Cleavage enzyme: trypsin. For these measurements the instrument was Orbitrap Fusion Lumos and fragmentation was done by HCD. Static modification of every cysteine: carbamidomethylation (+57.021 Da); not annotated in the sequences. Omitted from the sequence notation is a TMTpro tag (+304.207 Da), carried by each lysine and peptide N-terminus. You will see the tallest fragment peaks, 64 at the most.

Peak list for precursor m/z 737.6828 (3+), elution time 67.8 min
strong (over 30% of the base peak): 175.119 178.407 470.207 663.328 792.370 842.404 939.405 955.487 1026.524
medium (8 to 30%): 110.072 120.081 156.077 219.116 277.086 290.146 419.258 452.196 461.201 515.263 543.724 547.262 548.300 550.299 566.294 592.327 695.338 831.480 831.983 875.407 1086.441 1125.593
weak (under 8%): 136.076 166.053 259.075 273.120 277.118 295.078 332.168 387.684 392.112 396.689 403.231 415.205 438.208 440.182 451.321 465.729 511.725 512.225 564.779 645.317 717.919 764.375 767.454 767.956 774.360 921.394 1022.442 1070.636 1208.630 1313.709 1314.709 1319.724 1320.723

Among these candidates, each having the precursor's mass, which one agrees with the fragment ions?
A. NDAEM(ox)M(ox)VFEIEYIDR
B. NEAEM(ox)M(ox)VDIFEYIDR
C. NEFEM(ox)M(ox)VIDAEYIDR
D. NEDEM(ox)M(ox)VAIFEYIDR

D, peptide NEDEM(ox)M(ox)VAIFEYIDR. Count the b and y ions that match: 6 for A, 9 for B, 7 for C and 15 for D.

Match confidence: very strong
Ions assigned: 120.081 = imm. F, 136.076 = imm. Y, 175.119 = y1, 259.075 = int. EM(ox)-H2O, 273.120 = y2-NH3, 277.086 = int. EM(ox), 277.118 = int. FE, 290.146 = y2, 295.078 = int. M(ox)M(ox), 392.112 = int. DEM(ox), 403.231 = y3, 419.258 = b1, 440.182 = int. FEY, 548.300 = b2, 566.294 = y4, 645.317 = b3-H2O, 663.328 = b3, 695.338 = y5, 764.375 = a4, 774.360 = b4-H2O, 792.370 = b4, 842.404 = y6, 875.407 = b5-CH4SO, 921.394 = b5-H2O, 939.405 = b5, 955.487 = y7, 1022.442 = b6-CH4SO, 1026.524 = y8, 1086.441 = b6, 1125.593 = y9, 1208.630 = y10-CH4SO